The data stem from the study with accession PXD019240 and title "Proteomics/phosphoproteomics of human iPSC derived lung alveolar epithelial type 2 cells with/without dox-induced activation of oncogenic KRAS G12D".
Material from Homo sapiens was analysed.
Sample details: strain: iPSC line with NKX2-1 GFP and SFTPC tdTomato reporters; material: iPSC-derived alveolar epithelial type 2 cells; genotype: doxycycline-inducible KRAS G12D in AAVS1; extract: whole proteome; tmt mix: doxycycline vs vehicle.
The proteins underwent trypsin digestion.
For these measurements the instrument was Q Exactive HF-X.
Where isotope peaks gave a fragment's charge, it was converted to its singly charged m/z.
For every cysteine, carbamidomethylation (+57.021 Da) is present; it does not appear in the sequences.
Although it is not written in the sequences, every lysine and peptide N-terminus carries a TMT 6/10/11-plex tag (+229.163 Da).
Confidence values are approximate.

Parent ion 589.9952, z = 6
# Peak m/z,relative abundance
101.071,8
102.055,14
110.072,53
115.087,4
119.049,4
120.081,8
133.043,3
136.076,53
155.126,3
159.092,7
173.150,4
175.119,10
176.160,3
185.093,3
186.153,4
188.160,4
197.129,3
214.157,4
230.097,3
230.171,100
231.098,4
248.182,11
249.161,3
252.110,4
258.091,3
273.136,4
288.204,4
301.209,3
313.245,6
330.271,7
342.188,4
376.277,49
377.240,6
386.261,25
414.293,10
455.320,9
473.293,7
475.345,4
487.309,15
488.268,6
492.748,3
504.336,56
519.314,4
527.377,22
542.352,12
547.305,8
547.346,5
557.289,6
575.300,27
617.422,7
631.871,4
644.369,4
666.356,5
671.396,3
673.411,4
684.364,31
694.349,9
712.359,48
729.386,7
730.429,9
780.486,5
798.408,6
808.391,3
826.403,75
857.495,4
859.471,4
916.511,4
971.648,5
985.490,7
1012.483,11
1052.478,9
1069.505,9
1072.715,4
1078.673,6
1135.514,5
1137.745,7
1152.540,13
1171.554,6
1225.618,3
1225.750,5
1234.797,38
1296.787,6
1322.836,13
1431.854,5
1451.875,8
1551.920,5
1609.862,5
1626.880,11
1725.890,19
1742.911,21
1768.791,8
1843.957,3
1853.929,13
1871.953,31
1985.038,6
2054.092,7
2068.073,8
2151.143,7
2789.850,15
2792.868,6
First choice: GGSGSHNWGTVKDELTESPKYIQK
ID confidence: 99%
Also possible: nothing close
Modifications: only the fixed ones | Elemental formula: C146[13C]16H256N36[15N]4O47 | Theoretical neutral mass: 3533.9290 Da | Bonds covered: 14 of 23 | Protein match: SERPINE1 mRNA-binding protein 1 (SERBP1, Q8NC51) | Organism: Homo sapiens | Measured neutral mass: 3533.928 Da | Residues the ladder does not order: G1-G4, T10-K12, D13-L15, T16-S18
Peaks accounted for: 376.28 y1 | 504.34 y2 | 617.42 y3 | 780.49 y4 | 1137.75 y5 | 1234.80 y6 | 1551.92 y9 | 488.27 b4 | 575.30 b5 | 712.36 b6 | 826.40 b7 | 1012.48 b8 | 1069.51 b9 | 1626.88 b12 | 487.31 y2-NH3 | 557.29 b5-H2O | 694.35 b6-H2O | 808.39 b7-H2O | 1052.48 b9-NH3 | 1152.54 b10-H2O | 1609.86 b12-NH3 | 1853.93 b14-NH3 | 2068.07 b16-NH3 | 547.31 a5 | 684.36 a6 | 798.41 a7 | 185.09 int(SP) | 231.10 int(TE) | 252.11 int(HN) | 455.32 int(PK) | 473.29 int(KD) | 542.35 int(SPK) | 671.40 int(ESPK) | 673.41 int(TVKD) | 101.07 imm(Q) | 102.06 imm(E) | 110.07 imm(H) | 136.08 imm(Y) | 159.09 imm(W) | 230.17 tag ion